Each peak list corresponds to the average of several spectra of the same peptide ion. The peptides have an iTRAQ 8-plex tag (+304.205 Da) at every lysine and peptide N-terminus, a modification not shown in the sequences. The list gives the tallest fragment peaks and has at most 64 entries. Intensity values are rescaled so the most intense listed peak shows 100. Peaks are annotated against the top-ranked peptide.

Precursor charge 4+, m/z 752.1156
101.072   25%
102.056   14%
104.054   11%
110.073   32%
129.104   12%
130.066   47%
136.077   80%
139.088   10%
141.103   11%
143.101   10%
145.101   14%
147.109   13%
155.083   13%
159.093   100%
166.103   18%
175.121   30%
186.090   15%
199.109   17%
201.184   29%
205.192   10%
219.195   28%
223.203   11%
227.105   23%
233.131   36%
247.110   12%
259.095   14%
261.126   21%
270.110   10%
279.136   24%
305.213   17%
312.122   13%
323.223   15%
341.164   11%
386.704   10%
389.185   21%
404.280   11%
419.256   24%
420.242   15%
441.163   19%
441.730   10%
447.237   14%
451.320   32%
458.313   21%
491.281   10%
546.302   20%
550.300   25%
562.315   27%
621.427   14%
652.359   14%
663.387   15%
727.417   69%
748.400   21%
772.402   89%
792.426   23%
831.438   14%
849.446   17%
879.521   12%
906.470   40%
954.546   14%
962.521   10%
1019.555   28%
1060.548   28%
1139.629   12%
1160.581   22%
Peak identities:
* 175.121 = y1
* 447.237 = y4
* 546.302 = y5
* 772.402 = y7
* 386.704 = y7^2
* 1160.581 = y10
* 419.256 = b1
* 550.300 = b2
* 663.387 = b3
* 792.426 = b4
* 906.470 = b5
* 1060.548 = b7
* 441.730 = y8-H2O^2
* 341.164 = int. PGW
* 389.185 = int. PYQ
* 101.072 = imm. Q
* 102.056 = imm. E
* 104.054 = imm. M
* 136.077 = imm. Y
* 159.093 = imm. W
* 305.213 = intact tag
Ranked matches:
#1 NMLENPGWYTAYTPYQPEVSQGR (99%)
Formula: C128[13C]7H197N34[15N]O41S
Monoisotopic mass: 3004.4332 Da
Share of listed intensity explained: 43%
Backbone bonds with an ion: 11 of 22
Protein match: Glycine dehydrogenase (decarboxylating) (gcvP, P33195)
Residues: 101-123
Stretches of unproven order: P6-G7, W8-T13, P14-Q16, P17-E18, S20-G22

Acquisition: The sample under study is from Escherichia coli. Fragmentation | HCD.